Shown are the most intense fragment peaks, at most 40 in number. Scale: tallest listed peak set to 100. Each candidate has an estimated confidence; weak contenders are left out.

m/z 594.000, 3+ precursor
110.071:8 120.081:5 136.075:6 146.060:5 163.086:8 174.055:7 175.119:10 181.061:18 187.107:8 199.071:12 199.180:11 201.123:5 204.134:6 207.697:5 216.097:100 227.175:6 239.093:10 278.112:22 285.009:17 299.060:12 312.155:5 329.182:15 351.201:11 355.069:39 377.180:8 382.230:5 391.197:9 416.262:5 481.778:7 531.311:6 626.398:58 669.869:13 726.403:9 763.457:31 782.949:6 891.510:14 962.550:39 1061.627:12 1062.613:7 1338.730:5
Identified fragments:
175.119 y1
416.262 y3
626.398 y5
763.457 y6
382.230 y6++
891.510 y7
962.550 y8
481.778 y8++
1061.627 y9
531.311 y9++
1338.730 y11
669.869 y11++
726.403 y12++
782.949 y13++
216.097 b2
329.182 b3
199.071 b2-NH3
312.155 b3-NH3
199.180 int(IL-CO)
201.123 int(LS)
227.175 int(IL)
278.112 int(SW[+3.9949])
377.180 int(SW[+3.9949]V)
391.197 int(LSW[+3.9949])
110.071 imm. H
Interpretation: SQILSW[+3.9949]VAQHPLLQR - very likely, 90%
Mods: oxidation to kynurenine on W6
Formula: C80H130N24O22
Share of listed intensity explained: 72%
Backbone bonds with an ion: 10 of 14
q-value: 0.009

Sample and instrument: Proteins were cut into peptides with trypsin. The spectra come from Q Exactive, and fragmentation was by HCD.